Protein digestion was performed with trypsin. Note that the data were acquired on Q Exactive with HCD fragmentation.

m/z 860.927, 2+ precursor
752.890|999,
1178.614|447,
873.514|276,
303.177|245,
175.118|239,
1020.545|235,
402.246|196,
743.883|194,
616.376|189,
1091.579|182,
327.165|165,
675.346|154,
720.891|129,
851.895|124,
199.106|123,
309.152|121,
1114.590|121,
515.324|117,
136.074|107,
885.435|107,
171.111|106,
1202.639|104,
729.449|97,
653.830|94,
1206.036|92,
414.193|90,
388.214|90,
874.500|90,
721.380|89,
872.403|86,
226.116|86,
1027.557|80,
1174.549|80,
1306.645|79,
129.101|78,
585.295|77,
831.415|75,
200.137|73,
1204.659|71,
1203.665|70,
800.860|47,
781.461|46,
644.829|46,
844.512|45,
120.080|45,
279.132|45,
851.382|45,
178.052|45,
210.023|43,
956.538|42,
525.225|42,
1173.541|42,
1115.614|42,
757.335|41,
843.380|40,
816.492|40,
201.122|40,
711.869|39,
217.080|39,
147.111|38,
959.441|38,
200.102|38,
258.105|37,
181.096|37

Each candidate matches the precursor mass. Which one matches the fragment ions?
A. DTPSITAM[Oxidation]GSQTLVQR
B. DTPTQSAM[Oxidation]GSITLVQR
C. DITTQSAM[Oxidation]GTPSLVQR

B

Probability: 99%
Peak assignments:
TP-CO internal 171.111
y(1) 175.118
TP-H2O internal 181.096
TP internal 199.106
SI internal 201.122
b(2) 217.080
y(2) 303.177
PTQ-H2O internal 309.152
PTQ internal 327.165
y(3) 402.246
y(4) 515.324
b(5)-H2O 525.225
y(5) 616.376
y(12)-H2O^2 644.829
y(12)^2 653.830
y(14)-CH4SO^2 720.891
y(6) 729.449
y(14)-H2O^2 743.883
y(14)^2 752.890
y(7) 816.492
y(8) 873.514
y(9) 1020.545
y(10) 1091.579
y(11) 1178.614